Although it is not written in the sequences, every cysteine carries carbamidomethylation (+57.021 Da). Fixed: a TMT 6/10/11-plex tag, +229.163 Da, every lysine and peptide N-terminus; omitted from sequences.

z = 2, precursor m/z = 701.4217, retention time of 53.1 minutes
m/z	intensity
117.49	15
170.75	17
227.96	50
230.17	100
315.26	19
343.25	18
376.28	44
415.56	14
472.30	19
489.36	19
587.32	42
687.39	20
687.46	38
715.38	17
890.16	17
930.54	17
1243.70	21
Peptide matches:
#1 IEDQPTLK (firm, 99%)
Modified residues: only the fixed ones
Calculated monoisotopic mass: 1400.8281 Da
Bonds covered: 6 of 7
Taxon: Drosophila melanogaster
Precursor neutral mass: 1400.829 Da
Order not shown by the fragments: P5-T6
Marked peaks: 230.17 (cleaved tag), 376.28 (y1), 587.32 (b3), 687.46 (y4), 687.39 (a4), 472.30 (b2), 489.36 (y2), 315.26 (a1), 343.25 (b1), 930.54 (y6), 715.38 (b4)

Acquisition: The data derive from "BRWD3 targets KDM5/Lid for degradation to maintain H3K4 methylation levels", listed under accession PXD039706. The sample material stems from Drosophila melanogaster. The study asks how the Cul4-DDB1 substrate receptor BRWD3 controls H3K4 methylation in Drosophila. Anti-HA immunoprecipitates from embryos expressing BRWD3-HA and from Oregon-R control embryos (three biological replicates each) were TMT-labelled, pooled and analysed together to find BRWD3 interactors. Conditions of this sample: material: embryos; time: 18-24 h after egg laying; extract: anti-HA immunoprecipitation; mixed conditions: BRWD3-HA IP and Oregon-R control IP, 3 replicates each. Digested with trypsin. Mass spectrometer Orbitrap Fusion, fragmentation HCD.